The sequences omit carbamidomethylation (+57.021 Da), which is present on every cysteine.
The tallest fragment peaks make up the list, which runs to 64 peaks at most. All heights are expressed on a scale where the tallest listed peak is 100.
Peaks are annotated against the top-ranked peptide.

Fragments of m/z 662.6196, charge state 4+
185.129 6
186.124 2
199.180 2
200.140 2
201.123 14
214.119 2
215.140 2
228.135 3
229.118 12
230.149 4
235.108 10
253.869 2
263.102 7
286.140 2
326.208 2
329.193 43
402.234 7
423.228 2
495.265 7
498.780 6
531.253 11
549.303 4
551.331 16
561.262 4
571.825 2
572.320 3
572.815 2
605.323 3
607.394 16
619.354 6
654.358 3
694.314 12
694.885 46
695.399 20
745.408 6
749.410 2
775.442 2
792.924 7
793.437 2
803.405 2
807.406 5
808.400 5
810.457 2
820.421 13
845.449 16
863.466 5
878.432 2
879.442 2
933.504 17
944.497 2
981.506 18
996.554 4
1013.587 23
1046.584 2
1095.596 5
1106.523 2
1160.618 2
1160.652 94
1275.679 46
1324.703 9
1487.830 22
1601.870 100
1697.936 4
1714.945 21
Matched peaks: 1013.587 y9 | 1160.652 y10 +F | 1275.679 y11 +D | 694.885 y12 2+ +L | 1601.870 y14 +NV | 1714.945 y15 +L | 572.320 y15 3+ | 230.149 b2 +TK | 605.323 b5 +FDL | 820.421 b7 +TN | 933.504 b8 +L | 1046.584 b9 +L | 1160.618 b10 +N | 1487.830 b13 +VLD | 996.554 y9-NH3 | 498.780 y9-NH3 2+ | 792.924 y14-NH3 2+ | 1697.936 y15-NH3 | 803.405 b7-NH3 | 186.124 internal NV-CO | 200.140 internal NL-CO | 201.123 internal DL-CO | 214.119 internal NV | 215.140 internal LT | 228.135 internal NL | 229.118 internal DL | 235.108 internal FD-CO | 263.102 internal FD
Ranked matches:
1. TKFDLTNLLNVLDFPGLNSTLRR (prob. 0.90)
Elemental formula: C119H195N33O35
Calculated monoisotopic mass: 2646.4493 Da
Matched intensity: 65%
Bond coverage: 10 of 22
From protein: Uncharacterized protein (NEMVEDRAFT_v1g239955, A7RQE8)
Location: 237-259
Organism: Nematostella vectensis
Precursor neutral mass: 2646.449 Da
Order not shown by the fragments: T1-K2, F3-L5, T6-N7, P15-R23

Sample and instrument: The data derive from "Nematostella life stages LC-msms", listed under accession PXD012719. Sample source (organism): Nematostella vectensis. The protease used was trypsin. The peptides were measured on Q Exactive. These are deconvoluted peaks, so an ion of higher charge, the precursor included, can appear at its 1+ m/z.